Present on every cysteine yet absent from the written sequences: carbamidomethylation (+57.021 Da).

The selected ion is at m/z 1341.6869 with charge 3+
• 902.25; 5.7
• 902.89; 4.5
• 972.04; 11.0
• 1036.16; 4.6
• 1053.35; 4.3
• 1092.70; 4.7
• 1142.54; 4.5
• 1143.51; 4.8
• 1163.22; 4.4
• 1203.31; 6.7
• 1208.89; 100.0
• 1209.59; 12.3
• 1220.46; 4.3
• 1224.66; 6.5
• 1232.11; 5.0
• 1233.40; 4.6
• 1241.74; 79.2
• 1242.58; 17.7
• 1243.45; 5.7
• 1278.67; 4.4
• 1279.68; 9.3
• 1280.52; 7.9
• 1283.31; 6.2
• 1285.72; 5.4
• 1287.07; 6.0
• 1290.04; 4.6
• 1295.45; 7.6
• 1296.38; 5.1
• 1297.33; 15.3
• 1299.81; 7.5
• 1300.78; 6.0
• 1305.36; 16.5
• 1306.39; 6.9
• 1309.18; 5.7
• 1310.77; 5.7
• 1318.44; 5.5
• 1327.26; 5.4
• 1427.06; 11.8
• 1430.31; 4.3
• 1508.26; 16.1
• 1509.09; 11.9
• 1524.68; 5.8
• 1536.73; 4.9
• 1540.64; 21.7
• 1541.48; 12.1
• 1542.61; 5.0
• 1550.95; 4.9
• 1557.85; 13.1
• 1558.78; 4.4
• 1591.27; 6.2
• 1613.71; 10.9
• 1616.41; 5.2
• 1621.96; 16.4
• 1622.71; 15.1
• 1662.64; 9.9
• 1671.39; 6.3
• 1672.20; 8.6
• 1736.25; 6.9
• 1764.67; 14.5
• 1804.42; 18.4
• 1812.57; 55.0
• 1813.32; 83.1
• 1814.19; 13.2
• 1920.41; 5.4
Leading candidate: AIDVPGQVQVYELQPSNLEAEQPLQEIMGAVVADKDK as its M+1 isotope
How sure: good
Runners-up: none
Modifications: none | Chemical formula: C176H285N45O60S | Theoretical neutral mass: 4021.0354 Da | Intensity explained: 45% | Residues whose order the peaks leave open: A1-V4, P5-Q7, L13-Q14, P15-N17, E19-Q22, P23-K37
Peak assignments:
• 902.25; 5.7 none
• 902.89; 4.5 none
• 972.04; 11.0 none
• 1036.16; 4.6 y19 2+
• 1053.35; 4.3 none
• 1092.70; 4.7 y20 2+
• 1142.54; 4.5 none
• 1143.51; 4.8 none
• 1163.22; 4.4 none
• 1203.31; 6.7 none
• 1208.89; 100.0 y33 3+
• 1209.59; 12.3 none
• 1220.46; 4.3 none
• 1224.66; 6.5 none
• 1232.11; 5.0 none
• 1233.40; 4.6 none
• 1241.74; 79.2 y23 2+
• 1242.58; 17.7 none
• 1243.45; 5.7 none
• 1278.67; 4.4 none
• 1279.68; 9.3 none
• 1280.52; 7.9 none
• 1283.31; 6.2 none
• 1285.72; 5.4 none
• 1287.07; 6.0 none
• 1290.04; 4.6 none
• 1295.45; 7.6 none
• 1296.38; 5.1 none
• 1297.33; 15.3 none
• 1299.81; 7.5 b12
• 1300.78; 6.0 b12 M+1
• 1305.36; 16.5 none
• 1306.39; 6.9 none
• 1309.18; 5.7 none
• 1310.77; 5.7 none
• 1318.44; 5.5 none
• 1327.26; 5.4 none
• 1427.06; 11.8 y26 2+
• 1430.31; 4.3 none
• 1508.26; 16.1 y27 2+
• 1509.09; 11.9 none
• 1524.68; 5.8 none
• 1536.73; 4.9 none
• 1540.64; 21.7 b14
• 1541.48; 12.1 b14 M+1
• 1542.61; 5.0 none
• 1550.95; 4.9 none
• 1557.85; 13.1 y28 2+
• 1558.78; 4.4 none
• 1591.27; 6.2 none
• 1613.71; 10.9 y15
• 1616.41; 5.2 none
• 1621.96; 16.4 y29 2+
• 1622.71; 15.1 none
• 1662.64; 9.9 none
• 1671.39; 6.3 y30 2+
• 1672.20; 8.6 none
• 1736.25; 6.9 none
• 1764.67; 14.5 none
• 1804.42; 18.4 none
• 1812.57; 55.0 y33 2+
• 1813.32; 83.1 none
• 1814.19; 13.2 none
• 1920.41; 5.4 none

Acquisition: Protease: trypsin. Ions fragmented via CID. Fragments were measured at unit resolution, so match them within 0.5 m/z.